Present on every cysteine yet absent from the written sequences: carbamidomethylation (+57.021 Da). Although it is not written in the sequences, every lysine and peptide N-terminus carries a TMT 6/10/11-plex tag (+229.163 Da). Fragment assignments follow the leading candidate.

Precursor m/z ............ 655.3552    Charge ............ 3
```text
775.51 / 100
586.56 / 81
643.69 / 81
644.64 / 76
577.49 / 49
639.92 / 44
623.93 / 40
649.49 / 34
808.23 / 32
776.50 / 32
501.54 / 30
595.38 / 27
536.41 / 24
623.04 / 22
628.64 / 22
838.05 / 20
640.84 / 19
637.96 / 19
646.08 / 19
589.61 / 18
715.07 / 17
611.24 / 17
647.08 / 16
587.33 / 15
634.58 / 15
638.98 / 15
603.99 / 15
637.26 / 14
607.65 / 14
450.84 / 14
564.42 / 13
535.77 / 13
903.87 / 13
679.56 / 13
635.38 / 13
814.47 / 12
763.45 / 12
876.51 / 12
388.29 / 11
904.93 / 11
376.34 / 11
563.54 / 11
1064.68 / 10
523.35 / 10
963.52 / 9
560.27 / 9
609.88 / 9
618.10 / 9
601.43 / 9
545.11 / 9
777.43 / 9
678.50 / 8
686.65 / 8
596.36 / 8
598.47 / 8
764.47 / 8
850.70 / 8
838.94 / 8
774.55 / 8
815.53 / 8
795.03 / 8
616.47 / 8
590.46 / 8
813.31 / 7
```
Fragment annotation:
376.34,y1 +K
536.41,y2 +C
678.50,y4 +AA
775.51,y5 +P
876.51,y6 +T
963.52,y7 +S
1064.68,y8 +T
601.43,y9++ +H
616.47,b4
763.45,b5 +F
450.84,b6++ +H
501.54,b7++ +T
595.38,b9++ +ST
643.69,b10++ +P
679.56,b11++ +A
715.07,b12++ +A
795.03,b13++ +C
586.56,b9-H2O++
545.11,b8++ or b3
649.49,prec-H2O+++
776.50,y5 isotope
Best hit: AMLAFHTSTPAACK
How sure: very strong
Alternative assignments: -
Modifications: only the fixed ones
Calculated monoisotopic mass: 1963.0425 Da
Precursor error: +0.6 ppm
Protein: FERM domain-containing protein 3 (FRMD3, A2A2Y4)
Taxon: Homo sapiens

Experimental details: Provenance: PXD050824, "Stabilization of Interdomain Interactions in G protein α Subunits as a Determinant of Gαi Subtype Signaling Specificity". The biological material was derived from Homo sapiens. The proteins had been digested by trypsin. How were the spectra acquired? On Orbitrap Fusion, using CID. Fragment tolerance: 0.5 m/z.